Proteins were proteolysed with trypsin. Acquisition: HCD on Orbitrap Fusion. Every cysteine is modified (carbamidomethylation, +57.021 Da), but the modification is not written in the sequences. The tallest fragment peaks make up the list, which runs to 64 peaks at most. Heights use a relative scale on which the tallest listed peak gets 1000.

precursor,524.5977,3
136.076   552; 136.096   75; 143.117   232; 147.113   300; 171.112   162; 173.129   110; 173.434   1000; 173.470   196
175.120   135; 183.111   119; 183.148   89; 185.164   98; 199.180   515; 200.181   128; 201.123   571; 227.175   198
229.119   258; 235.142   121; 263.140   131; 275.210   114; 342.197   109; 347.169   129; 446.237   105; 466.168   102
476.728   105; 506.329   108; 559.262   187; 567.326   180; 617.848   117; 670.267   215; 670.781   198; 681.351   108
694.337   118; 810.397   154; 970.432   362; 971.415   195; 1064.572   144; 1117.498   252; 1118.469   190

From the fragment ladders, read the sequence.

The precursor ion at m/z 524.5977 carries charge 3+, so its neutral mass is 1570.771 Da.

Reading the y ions from the C-terminus, with water plus a proton (19.018) as the start:
y1 147.113: +128.095 = K
y2 275.210: +128.097 = K
y? 681.351: +406.141 = a stretch that the mass alone does not identify
y? 810.397: +129.046 = E
y? 970.432: +160.035 = C(+57.02)
y? 1117.498: +147.066 = F
Last y ion to MH+: 454.28 = a stretch that the mass alone does not identify

We read the b series from the N-terminus, starting from a proton (1.007):
b2 227.175: +226.168 = perhaps L/I + L/I
b3 342.197: +115.022 = D

Across the two ladders, b 342.197 to the complement of y 1117.498: 113.09 = L/I

From these steps alone: <gap 226.168>DLFCE<gap 406.141>KK. Leu and Ile weigh the same, so both are written L.

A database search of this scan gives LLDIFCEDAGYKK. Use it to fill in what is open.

226.168: LL, 226.168 by calculation
406.141: DAGY, 406.149 by calculation
Its calculated mass is 1570.770 Da, and the precursor gives 1570.771.

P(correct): 99%
Fragment ions: {"Imm-Y": 136.08, "y1": 147.11, "a2": 199.18, "a2 iso1": 200.18, "b2": 227.18, "y2": 275.21, "b3": 342.20, "y9(2+)": 559.26, "y6": 681.35, "y7": 810.40, "y8": 970.43, "y9": 1117.50}